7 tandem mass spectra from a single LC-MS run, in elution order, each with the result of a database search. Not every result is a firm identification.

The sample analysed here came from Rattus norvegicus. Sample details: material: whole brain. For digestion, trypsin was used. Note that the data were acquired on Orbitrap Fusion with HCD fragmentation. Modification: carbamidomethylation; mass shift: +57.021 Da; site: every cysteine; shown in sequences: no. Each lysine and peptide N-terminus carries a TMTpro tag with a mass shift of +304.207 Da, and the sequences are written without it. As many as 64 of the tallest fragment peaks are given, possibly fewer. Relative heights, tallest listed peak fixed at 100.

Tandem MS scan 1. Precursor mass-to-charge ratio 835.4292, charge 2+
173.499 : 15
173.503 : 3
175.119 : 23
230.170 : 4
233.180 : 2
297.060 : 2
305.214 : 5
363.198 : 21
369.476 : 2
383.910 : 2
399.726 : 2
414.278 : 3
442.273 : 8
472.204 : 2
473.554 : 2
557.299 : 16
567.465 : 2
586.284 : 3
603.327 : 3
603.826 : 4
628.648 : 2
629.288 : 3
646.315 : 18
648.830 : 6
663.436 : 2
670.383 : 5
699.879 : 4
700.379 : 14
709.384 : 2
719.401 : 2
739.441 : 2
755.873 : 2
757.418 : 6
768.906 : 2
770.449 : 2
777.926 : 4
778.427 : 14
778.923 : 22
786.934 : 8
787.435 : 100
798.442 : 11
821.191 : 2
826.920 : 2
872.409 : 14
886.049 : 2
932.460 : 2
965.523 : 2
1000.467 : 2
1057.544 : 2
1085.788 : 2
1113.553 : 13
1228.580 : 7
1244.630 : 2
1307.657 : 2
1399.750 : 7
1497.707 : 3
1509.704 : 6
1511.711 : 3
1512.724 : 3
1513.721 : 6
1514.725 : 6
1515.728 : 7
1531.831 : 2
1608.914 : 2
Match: HDLQPEPADSTR
How sure: 0.99
Other candidates: none
Mods: only the fixed ones; Theoretical neutral mass: 1668.8392 Da
Ions assigned: y1 at 175.119, y3 at 363.198, y6 at 646.315, b2 at 557.299, y8 at 872.409, y10 at 1113.553, b4 at 798.442, b1 at 442.273, y11 at 1228.580, whole tag at 305.214, b3 at 670.383, y6-NH3 at 629.288, a1 at 414.278, y9 at 1000.467, precursor-NH3++ at 826.920, a4 at 770.449, b9 at 1307.657, internal-PADST at 472.204

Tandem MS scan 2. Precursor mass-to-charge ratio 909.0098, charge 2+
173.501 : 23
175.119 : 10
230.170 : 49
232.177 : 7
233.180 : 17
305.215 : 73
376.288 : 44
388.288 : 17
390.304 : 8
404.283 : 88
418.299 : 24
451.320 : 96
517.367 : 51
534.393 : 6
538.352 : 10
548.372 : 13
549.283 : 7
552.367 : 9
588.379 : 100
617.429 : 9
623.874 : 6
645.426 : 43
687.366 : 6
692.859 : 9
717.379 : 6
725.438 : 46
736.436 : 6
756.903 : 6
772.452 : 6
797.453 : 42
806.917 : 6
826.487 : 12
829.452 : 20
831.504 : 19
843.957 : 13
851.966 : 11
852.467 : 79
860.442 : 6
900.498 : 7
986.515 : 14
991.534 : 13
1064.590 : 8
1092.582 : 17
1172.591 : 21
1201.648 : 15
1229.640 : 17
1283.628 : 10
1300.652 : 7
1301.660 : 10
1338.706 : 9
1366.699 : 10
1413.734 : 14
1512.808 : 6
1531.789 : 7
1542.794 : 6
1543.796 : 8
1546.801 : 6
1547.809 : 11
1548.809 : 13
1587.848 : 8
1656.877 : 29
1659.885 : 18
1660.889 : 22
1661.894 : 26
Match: VIQWCTHHK
How sure: 0.99
Other candidates: none
Mods: only the fixed ones; Theoretical neutral mass: 1816.0063 Da
Ions assigned: y2 at 588.379, y1 at 451.320, b1 at 404.283, whole tag at 305.215, b2 at 517.367, y3 at 725.438, a1 at 376.288, b3 at 645.426, y6 at 1172.591, b4 at 831.504, b7 at 1229.640, b6 at 1092.582, a7 at 1201.648, y5 at 986.515, y8 at 1413.734, b5 at 991.534, y4 at 826.487, b8 at 1366.699, y7-NH3 at 1283.628, y7 13C at 1301.660, a8 at 1338.706, a3 at 617.429, a6 at 1064.590, precursor-NH3++ at 900.498, y7 at 1300.652

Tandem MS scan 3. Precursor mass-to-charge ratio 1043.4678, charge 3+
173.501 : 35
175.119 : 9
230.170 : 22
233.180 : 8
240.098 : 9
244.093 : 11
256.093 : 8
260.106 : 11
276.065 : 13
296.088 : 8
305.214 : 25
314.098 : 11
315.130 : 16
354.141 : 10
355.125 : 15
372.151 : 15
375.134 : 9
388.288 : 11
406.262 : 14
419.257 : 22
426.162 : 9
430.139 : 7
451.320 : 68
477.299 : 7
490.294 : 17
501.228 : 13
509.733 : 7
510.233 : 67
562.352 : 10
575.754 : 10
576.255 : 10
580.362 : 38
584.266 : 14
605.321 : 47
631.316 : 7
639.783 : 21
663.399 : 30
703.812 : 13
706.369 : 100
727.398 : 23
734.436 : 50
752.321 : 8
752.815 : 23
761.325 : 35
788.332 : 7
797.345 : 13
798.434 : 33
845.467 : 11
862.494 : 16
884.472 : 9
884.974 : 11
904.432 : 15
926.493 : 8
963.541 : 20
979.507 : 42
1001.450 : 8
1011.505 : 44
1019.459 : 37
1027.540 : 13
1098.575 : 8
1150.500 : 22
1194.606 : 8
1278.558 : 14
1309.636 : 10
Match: NADM[Oxidation]SEDMQQDAVDCATQAM[Oxidation]EK
How sure: 0.55
Other candidates: NADMSEDM[Oxidation]QQDAVDCATQAM[Oxidation]EK (0.35)
The peaks do not settle the modification site.
Ions assigned, taking the likeliest candidate: y1 at 451.320, y4-CH4SO at 734.436, b3 at 605.321, y2 at 580.362, b7-CH4SO at 1019.459, y4 at 798.434, y3-CH4SO at 663.399, whole tag at 305.214, y3 at 727.398, b1 at 419.257, b8-CH4SO at 1150.500, y6-CH4SO at 963.541, b2 at 490.294, y5-CH4SO at 862.494, internal-QDA at 315.130, b6-CH4SO at 904.432, internal-QQD at 372.151, b9-CH4SO at 1278.558, y6 at 1027.540, y9-CH4SO at 1309.636, y2-H2O at 562.352, internal-DMQ at 375.134, y8-CH4SO at 1194.606, y7 at 1098.575, y5 at 926.493

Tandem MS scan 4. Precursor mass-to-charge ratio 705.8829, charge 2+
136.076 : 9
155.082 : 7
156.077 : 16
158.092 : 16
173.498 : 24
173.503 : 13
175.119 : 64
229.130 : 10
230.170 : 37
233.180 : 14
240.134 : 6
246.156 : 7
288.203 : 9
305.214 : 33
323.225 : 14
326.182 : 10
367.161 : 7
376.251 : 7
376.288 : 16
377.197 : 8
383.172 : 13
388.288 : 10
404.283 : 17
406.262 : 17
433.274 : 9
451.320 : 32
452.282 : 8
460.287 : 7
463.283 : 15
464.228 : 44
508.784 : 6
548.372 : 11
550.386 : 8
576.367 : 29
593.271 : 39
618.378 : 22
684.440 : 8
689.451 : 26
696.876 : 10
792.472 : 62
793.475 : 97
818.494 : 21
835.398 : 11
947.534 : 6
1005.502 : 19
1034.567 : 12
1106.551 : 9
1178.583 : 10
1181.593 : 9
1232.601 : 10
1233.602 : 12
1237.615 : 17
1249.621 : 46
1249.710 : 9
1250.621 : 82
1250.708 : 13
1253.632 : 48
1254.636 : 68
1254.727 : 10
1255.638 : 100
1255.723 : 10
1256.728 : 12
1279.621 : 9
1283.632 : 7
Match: TGILEESMAR
How sure: 0.99
Other candidates: none
Mods: only the fixed ones; Theoretical neutral mass: 1409.7509 Da
Ions assigned: y1 at 175.119, y4 at 464.228, y5 at 593.271, whole tag at 305.214, b3 at 576.367, b4 at 689.451, b5 at 818.494, y9 at 1005.502, b1 at 406.262, y1-NH3 at 158.092, b2 at 463.283, b7 at 1034.567, a3 at 548.372, y7 at 835.398, precursor-H2O++ at 696.876, y2-NH3 at 229.130, y3 at 377.197, y2 at 246.156, b6 at 947.534

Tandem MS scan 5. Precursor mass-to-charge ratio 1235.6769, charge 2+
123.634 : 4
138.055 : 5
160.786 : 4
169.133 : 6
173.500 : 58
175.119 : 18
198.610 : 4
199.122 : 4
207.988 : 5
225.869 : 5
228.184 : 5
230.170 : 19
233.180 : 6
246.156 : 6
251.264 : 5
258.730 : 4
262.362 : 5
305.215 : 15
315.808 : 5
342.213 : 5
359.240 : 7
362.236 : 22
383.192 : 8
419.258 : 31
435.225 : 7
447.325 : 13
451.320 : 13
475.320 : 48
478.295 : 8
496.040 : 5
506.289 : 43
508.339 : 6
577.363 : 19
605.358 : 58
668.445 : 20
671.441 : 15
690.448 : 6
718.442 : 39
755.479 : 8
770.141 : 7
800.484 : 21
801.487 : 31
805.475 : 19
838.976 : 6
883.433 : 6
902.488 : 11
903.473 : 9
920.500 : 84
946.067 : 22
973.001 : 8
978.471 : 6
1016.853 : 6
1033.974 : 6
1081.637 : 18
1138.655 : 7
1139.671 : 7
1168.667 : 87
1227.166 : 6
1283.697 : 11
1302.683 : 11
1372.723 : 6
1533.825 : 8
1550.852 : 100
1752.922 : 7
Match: NSVLSDPGLDSPQTSPVILAR
How sure: 0.99
Other candidates: none
Mods: only the fixed ones; Theoretical neutral mass: 2469.3400 Da
Ions assigned: y15 at 1550.852, y11 at 1168.667, b6 at 920.500, b3 at 605.358, b2 at 506.289, b4 at 718.442, b1 at 419.258, y6 at 668.445, a3 at 577.363, b5 at 805.475, y1 at 175.119, y10 at 1081.637, whole tag at 305.215, b10 at 1302.683, y12 at 1283.697, b6-H2O at 902.488, b6-NH3 at 903.473, y7 at 755.479, internal-DPGL at 383.192, y15-NH3 at 1533.825, a2 at 478.295, y3 at 359.240, y17 at 1752.922, a4 at 690.448, precursor-NH3++ at 1227.166, y2 at 246.156, y3-NH3 at 342.213

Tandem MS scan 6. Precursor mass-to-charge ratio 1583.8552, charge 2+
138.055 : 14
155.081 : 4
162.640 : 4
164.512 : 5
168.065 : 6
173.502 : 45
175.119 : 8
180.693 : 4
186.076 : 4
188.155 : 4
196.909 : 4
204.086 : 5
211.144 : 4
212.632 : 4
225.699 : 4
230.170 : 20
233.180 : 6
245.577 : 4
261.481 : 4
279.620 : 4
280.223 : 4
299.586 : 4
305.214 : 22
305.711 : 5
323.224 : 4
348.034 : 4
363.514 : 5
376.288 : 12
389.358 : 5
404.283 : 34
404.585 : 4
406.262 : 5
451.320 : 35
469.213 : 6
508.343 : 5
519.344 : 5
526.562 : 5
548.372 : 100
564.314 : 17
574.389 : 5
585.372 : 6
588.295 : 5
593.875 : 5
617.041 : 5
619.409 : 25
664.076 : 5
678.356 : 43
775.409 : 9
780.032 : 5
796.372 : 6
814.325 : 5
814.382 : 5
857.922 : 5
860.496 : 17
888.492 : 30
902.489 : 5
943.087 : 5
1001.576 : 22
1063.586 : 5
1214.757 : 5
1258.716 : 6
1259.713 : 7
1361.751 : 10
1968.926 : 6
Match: VCNPIISGLYQGAGAPGAGGFGAQAPK
How sure: 0.90
Other candidates: none
Mods: only the fixed ones; Theoretical neutral mass: 3165.6890 Da
Ions assigned: y2 at 548.372, b3 at 678.356, y1 at 451.320, b1 at 404.283, b5 at 888.492, y3 at 619.409, whole tag at 305.214, b6 at 1001.576, b2 at 564.314, a5 at 860.496, a1 at 376.288, y12 at 1361.751, b4 at 775.409, b9 13C at 1259.713, b9 at 1258.716, internal-PI at 211.144, internal-PG at 155.081

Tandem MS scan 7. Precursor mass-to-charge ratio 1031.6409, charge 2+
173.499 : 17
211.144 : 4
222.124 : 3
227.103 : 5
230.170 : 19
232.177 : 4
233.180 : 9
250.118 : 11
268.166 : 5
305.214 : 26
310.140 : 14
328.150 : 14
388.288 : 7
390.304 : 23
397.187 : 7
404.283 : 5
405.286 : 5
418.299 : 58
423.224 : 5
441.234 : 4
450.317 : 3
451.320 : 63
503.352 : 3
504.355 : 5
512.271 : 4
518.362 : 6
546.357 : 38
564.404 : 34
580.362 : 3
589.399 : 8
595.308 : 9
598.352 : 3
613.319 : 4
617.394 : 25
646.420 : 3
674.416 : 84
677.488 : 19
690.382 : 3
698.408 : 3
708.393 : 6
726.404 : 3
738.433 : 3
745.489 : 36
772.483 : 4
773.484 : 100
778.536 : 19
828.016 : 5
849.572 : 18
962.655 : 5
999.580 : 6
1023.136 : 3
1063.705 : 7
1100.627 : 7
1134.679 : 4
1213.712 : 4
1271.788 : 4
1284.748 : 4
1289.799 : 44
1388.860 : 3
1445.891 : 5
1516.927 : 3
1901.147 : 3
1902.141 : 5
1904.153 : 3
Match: LQAGVPETIATLLK
How sure: 0.99
Other candidates: none
Mods: only the fixed ones; Theoretical neutral mass: 2061.2695 Da
Ions assigned: b5 at 773.484, b4 at 674.416, y1 at 451.320, b1 at 418.299, y9 at 1289.799, b2 at 546.357, a5 at 745.489, y2 at 564.404, whole tag at 305.214, b3 at 617.394, a1 at 390.304, y4 at 778.536, y3 at 677.488, y5 at 849.572, internal-PET at 328.150, internal-PET-H2O at 310.140, a3 at 589.399, y7 at 1063.705, b8 at 1100.627, b7 at 999.580, a2 at 518.362, internal-PE at 227.103, y11 at 1445.891, y6 at 962.655, internal-PETIA at 512.271, b9 at 1213.712, b10 at 1284.748, internal-PETIAT at 613.319, internal-PETI at 441.234, y9-H2O at 1271.788, a4 at 646.420, precursor-NH3++ at 1023.136, y10 at 1388.860, y12 at 1516.927